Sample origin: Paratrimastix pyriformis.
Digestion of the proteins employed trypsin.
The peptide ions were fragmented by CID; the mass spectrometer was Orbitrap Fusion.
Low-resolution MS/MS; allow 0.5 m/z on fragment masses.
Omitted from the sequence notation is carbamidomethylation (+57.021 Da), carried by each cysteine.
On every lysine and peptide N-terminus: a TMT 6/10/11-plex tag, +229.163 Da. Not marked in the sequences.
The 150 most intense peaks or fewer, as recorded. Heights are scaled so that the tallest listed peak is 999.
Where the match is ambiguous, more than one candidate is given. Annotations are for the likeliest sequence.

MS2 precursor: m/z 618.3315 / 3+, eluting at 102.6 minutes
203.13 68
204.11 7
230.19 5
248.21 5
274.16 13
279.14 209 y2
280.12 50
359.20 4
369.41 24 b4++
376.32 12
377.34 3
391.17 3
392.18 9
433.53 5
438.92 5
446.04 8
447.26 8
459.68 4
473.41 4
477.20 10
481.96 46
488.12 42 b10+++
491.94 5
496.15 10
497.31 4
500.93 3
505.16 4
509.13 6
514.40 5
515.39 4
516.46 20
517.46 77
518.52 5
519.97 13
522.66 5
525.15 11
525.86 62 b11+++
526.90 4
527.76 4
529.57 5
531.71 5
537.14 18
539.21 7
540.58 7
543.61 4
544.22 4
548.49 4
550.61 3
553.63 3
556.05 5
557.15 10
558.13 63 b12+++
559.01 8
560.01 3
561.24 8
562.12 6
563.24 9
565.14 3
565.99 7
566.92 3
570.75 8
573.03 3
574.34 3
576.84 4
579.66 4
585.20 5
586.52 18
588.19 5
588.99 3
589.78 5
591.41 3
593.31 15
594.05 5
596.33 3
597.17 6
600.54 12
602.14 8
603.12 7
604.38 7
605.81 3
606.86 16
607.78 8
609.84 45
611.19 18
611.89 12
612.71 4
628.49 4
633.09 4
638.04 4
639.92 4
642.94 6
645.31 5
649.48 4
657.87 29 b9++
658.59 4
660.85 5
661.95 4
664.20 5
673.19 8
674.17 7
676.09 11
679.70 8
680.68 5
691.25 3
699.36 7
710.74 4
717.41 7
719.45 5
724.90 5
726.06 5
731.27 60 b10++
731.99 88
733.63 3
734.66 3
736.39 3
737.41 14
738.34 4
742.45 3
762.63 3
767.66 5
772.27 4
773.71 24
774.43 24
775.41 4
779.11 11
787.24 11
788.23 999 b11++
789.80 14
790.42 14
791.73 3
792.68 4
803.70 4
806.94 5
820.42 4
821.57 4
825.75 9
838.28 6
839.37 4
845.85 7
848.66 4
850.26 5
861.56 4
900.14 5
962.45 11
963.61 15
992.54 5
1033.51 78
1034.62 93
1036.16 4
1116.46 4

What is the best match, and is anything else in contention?
EHIQPTHLEFLPY
Confidence: very high

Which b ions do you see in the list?
b4, b9, b10, b11 and b12.

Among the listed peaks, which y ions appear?
y2.

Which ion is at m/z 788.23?
Ion: b11++. m/z: 788.23. Corresponds to the first 11 residues (EHIQPTHLEFL), charge 2+.

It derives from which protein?
U3 small nucleolar RNA-associated protein 7 (PAPYR_2319, A0ABQ8USG7), residues 191 to 203.